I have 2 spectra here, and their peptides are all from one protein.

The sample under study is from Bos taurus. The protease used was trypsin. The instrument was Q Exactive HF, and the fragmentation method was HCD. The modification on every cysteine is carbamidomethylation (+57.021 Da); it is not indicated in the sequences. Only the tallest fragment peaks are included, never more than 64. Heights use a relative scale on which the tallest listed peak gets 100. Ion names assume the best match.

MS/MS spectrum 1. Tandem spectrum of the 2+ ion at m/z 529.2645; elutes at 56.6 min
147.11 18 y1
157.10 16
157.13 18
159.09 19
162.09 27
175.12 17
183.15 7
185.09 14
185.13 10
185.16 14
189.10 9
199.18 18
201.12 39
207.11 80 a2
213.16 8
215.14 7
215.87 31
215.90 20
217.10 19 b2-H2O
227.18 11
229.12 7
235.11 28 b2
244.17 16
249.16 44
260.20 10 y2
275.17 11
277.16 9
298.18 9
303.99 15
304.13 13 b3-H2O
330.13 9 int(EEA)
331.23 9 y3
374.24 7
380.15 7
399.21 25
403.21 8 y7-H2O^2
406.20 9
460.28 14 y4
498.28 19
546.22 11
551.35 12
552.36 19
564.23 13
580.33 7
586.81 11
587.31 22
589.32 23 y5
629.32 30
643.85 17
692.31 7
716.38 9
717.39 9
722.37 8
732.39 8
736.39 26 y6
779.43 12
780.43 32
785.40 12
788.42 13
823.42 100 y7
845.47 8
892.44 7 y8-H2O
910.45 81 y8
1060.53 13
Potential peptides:
1. FSSFEEAIK: 99%

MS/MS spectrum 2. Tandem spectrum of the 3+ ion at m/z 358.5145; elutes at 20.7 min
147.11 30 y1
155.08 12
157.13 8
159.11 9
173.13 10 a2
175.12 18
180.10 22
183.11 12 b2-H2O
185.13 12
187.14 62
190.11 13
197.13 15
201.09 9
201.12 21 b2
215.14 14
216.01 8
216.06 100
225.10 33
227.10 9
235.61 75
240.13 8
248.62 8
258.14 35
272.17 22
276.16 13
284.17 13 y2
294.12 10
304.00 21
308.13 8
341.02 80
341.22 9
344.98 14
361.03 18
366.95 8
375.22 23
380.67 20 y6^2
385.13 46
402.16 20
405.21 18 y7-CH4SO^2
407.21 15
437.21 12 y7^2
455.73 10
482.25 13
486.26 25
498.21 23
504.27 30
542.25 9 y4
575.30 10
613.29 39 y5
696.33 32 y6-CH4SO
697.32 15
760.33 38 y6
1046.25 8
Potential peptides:
1. VTLM[Oxidation]AEEHK: 99%
Probable second peptide in the scan: SHCIAEVEK (3+), giving b2 225.10 | y2 276.16 | y3 375.22 | b3 385.13 | b4 498.21 | y4 504.27 | y5 575.30

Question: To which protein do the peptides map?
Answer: Receptor-type tyrosine-protein phosphatase zeta (PTPRZ1, F1MGK5).